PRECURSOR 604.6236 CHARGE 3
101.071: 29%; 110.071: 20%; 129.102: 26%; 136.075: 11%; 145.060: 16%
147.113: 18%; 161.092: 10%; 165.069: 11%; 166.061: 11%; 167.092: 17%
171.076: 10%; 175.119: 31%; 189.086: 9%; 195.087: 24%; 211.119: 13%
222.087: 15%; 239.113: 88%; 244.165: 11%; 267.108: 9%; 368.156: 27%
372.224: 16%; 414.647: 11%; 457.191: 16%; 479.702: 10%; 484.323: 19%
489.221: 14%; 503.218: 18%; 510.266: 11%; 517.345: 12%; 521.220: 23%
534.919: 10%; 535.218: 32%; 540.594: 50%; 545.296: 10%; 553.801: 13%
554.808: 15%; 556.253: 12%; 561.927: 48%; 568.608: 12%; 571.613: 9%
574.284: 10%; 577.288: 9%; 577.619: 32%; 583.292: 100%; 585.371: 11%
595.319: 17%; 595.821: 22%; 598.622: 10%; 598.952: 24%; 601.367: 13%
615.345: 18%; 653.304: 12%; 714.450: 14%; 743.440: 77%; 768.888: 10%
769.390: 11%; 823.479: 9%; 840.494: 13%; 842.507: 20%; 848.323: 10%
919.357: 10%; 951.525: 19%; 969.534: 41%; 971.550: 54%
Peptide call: M(+15.99)QQVEASLQPETLRK and a calcium ion in place of two protons (+37.947 Da), position not fixed by the fragments
Estimated probability: 30%
Interpreted peaks: 147.113 is y1, 517.345 is y4, 743.440 is y6, 372.224 is y6 2+, 768.888 is y13 2+, 129.102 is y1-H2O, 583.292 is precursor-CH4SO 3+, 598.622 is precursor-H2O 3+, 598.952 is precursor-NH3 3+, 101.071 is imm(Q), 769.390 is y13 2+ iso1

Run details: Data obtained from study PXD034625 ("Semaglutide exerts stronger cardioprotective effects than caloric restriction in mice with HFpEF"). The biological material was derived from Mus musculus. Experimental condition: material: blood plasma. The peptides result from digestion with trypsin. For these spectra the fragmentation method was HCD.